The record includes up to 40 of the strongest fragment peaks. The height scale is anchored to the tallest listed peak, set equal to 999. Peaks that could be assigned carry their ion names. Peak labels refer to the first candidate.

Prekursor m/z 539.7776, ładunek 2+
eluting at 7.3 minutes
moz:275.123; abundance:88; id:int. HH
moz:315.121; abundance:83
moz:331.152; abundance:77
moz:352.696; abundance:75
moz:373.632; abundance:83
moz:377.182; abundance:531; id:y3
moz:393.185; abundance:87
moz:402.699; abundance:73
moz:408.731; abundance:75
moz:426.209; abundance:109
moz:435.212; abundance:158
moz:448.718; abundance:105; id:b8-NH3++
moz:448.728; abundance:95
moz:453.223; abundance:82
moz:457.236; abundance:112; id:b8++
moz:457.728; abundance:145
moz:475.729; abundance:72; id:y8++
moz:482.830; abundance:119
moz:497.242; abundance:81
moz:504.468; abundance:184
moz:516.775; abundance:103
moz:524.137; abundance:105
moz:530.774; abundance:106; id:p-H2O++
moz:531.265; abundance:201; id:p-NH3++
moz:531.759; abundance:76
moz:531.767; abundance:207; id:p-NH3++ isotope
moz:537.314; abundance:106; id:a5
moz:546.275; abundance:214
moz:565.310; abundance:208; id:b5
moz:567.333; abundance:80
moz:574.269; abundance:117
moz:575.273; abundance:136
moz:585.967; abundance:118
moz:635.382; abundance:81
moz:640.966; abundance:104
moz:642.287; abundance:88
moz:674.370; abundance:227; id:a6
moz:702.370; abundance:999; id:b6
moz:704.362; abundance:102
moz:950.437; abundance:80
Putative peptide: KGIEHHPNF [confident]
Mods: none
Molecular formula: C49H71N15O13
Calculated mass: 1077.5356 Da
Mass error: +4.7 ppm
Share of listed intensity explained: 50%
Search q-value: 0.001
Source protein: Bifunctional UDP-N-acetylglucosamine 2-epimerase/N-acetylmannosamine kinase (Gne, Q91WG8)
Position in protein: 268-276
Stretches of unproven order: G2-H5, P7-N8

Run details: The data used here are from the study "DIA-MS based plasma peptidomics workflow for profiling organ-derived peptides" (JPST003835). The origin of the sample is Mus musculus. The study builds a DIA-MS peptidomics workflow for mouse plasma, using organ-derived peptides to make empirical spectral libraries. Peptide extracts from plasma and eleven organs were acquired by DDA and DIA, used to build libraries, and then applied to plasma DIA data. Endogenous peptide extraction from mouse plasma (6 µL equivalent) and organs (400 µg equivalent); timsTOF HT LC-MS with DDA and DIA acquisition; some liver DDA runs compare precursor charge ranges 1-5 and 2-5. Conditions of this sample: material: plasma; extract: endogenous peptide extract. Digestion enzyme: none used. The experiment used timsTOF HT as its mass spectrometer.